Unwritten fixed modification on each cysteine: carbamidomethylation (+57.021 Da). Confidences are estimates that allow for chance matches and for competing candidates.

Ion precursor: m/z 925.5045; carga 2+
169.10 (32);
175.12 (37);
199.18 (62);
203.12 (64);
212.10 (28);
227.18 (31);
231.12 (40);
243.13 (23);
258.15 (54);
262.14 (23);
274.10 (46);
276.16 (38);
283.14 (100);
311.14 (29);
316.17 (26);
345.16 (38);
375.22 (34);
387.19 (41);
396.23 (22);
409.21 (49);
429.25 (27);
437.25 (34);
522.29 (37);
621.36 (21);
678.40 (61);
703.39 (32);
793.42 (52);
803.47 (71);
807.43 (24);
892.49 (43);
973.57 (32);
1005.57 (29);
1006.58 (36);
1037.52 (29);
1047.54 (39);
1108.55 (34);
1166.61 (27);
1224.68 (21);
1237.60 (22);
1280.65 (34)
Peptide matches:
* MVNPAINHGLPAFLVEK | probable, 90%
Modifications: none | Elemental formula: C85H136N22O22S | Mass error: +1.3 ppm | Share of listed intensity explained: 33% | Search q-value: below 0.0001 | Observed mass: 1848.994 Da | Residues the ladder does not order: M1-V2, P4-I6, N7-H8, G9-L10, P11-L14, E16-K17
Peak labels: a2 203.12, b2 231.12, y2-H2O 258.15, y2 276.16, int(PAF) 316.17, b3 345.16, y3 375.22, int(NPAI) 396.23, int(LPAF) 429.25, y7 803.47, y9 973.57, b10 1047.54, y11 1224.68

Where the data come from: In terms of species, the sample is from Fusobacterium nucleatum subsp. nucleatum ATCC 23726. Recorded for this sample: strain: ATCC 23726; material: cells; genome: NZ_CP028109.1. The proteins were cleaved with trypsin. Spectra from Orbitrap Fusion, fragmentation method HCD.